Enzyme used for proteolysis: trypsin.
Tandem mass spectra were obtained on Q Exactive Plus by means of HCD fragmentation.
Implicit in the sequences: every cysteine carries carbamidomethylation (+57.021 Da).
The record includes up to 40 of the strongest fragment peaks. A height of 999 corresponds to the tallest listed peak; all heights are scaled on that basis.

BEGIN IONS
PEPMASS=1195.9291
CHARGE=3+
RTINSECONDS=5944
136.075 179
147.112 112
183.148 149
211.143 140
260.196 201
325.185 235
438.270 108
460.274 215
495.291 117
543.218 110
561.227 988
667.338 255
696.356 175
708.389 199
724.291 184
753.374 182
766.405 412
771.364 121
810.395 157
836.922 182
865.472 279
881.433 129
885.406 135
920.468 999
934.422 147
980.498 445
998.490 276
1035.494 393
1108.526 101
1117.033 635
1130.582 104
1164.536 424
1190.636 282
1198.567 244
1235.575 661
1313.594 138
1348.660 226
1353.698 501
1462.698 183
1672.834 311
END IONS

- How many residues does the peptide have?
  Length: 35 residues.

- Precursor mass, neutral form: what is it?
  Neutral mass: 3584.765 Da; formula: (m/z − 1.00728) × 3.

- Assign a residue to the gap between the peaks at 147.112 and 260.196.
  The distance between the peaks is 113.084, which fits the residue mass of leucine or isoleucine (L/I), 113.084.

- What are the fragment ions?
  920.468 = y8; 561.227 = int(PGGSFD); 1235.575 = y11; 1117.033 = y21²⁺; 1353.698 = b14; 980.498 = b11; 1164.536 = y10; 766.405 = b9; 1035.494 = y9; 1672.834 = y15; 1190.636 = b13; 865.472 = b10; 667.338 = b8; 1198.567 = y22²⁺; 325.185 = int(PLN); 1348.660 = y12; 460.274 = y4; 260.196 = y2; 708.389 = y6; 1462.698 = y13; 836.922 = y15²⁺; 136.075 = immonium Y; 183.148 = int(PL-CO); 211.143 = int(PL); 495.291 = b6; 147.112 = y1; 438.270 = int(PLNL); 1108.526 = y21-NH3²⁺

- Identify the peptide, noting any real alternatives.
  VAGGPLGDVVDPIYPGGSFDPLNLAEDPDTFAELK
ID confidence: 99%